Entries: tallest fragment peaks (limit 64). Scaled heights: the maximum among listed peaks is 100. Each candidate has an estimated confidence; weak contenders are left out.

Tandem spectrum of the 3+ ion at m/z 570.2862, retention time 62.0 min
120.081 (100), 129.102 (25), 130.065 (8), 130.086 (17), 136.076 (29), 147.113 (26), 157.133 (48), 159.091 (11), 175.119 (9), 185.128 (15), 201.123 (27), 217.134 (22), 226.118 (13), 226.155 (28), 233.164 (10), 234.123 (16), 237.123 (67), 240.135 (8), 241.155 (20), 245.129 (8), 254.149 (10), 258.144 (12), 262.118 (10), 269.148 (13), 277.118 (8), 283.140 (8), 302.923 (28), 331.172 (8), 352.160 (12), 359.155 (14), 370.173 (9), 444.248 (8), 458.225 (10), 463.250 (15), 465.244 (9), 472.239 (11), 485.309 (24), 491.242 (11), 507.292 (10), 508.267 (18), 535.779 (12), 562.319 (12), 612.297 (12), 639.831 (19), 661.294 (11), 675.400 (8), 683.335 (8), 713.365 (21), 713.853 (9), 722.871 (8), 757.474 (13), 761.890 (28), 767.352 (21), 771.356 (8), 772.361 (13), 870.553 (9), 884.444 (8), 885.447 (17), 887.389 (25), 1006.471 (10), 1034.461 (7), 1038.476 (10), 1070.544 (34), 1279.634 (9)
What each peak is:
ion	m/z
y1	147.11
y4	463.25
y5	562.32
y6	675.40
y9	1070.54
y9^2+	535.78
y12^2+	722.87
b7	887.39
b8	1034.46
y1-H2O	129.10
y1-NH3	130.09
y2-NH3	258.14
a2	237.12
immonium F	120.08
immonium Y	136.08
Best hit: TYNFLPEFLVSTQK with a sodium ion in place of a proton (+21.982 Da); the site is not settled
Reliability: very likely, 90%
Taxon: Homo sapiens; Measured neutral mass: 1707.837 Da

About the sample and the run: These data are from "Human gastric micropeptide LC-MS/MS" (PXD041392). Taxonomy: Homo sapiens. Sample conditions: extract: 3-10 kDa ultrafiltration fraction. Proteins were cut into peptides with trypsin. Spectra from Orbitrap Fusion Lumos, fragmentation method HCD.